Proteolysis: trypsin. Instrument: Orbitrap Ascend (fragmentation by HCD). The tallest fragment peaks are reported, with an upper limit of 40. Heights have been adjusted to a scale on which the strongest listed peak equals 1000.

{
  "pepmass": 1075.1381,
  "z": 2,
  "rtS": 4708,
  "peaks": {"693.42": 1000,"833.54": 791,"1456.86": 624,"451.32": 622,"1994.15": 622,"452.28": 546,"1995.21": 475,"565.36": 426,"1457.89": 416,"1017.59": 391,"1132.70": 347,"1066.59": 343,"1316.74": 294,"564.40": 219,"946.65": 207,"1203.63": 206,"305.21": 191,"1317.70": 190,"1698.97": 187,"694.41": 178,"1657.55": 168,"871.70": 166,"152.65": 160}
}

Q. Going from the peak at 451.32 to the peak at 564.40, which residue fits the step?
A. The spacing of 113.08 matches leucine or isoleucine (L/I), whose residue mass is 113.08.

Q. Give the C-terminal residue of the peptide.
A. Lysine, symbol K.

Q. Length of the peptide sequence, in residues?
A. It contains 14 residues.

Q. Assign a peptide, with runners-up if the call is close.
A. {"[TMTpro]-FIQPNIGELPTALK[TMTpro]": 0.99}

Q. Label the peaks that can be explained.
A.
mz,ion
305.21,intact tag
451.32,y1
452.28,b1
564.40,y2
565.36,b2
693.42,b3
833.54,y5
1017.59,b6
1132.70,y8
1316.74,b9
1456.86,y11
1698.97,b13

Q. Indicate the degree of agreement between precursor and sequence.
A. The calculated m/z comes out at 1075.1475, for an error of -8.7 ppm.

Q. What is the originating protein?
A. Cytoskeleton-associated protein 5 (CKAP5, Q14008, Homo sapiens), residues 893 to 906; it is shared, with other genes numbering 1.